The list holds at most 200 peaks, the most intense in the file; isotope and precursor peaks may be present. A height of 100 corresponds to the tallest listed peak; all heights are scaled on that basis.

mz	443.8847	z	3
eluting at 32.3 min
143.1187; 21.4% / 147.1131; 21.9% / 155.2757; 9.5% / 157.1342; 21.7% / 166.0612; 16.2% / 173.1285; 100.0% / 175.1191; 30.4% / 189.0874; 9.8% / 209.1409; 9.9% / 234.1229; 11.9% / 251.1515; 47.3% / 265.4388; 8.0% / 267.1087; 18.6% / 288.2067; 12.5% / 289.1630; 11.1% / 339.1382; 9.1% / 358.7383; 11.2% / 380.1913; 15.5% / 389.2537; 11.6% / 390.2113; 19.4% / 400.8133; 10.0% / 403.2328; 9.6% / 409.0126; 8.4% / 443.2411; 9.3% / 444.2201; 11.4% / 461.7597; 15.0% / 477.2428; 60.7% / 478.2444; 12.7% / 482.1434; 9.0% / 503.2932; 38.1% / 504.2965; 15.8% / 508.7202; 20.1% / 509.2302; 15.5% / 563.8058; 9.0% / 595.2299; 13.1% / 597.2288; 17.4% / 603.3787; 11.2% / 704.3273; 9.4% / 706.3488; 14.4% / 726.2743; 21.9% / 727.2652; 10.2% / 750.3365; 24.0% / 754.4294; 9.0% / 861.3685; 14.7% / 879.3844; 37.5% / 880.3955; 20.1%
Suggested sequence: SLLHEGSESTNR, probability 99%
PTMs: none | Formula: C53H88N18O22 | Precursor mass error: +0.2 ppm | Explained intensity: 53% | Cleavages seen: 7 of 11 | Protein match: Phosphatidylinositol 3,4,5-trisphosphate 5-phosphatase 1 (Inpp5d, Q9ES52) | Location: 284-295 | Protein's organism: Mus musculus | Neutral mass: 1328.632 Da | Order not shown by the fragments: S1-L3, G6-E8
What each peak is: 173.1285 = a2, 477.2428 = y4, 251.1515 = int. LH, 879.3844 = y8, 175.1191 = y1, 750.3365 = y7, 508.7202 = y9++, 880.3955 = y8 iso1, 390.2113 = y3, 267.1087 = int. HE, 380.1913 = int. LHE, 861.3685 = y8-H2O, 706.3488 = b7-H2O, 478.2444 = y4 iso1, 289.1630 = y2, 189.0874 = int. ST

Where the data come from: Material from Mus musculus was analysed. The enzyme used for digestion was trypsin. Spectra were recorded on Orbitrap Exploris 480 using HCD fragmentation.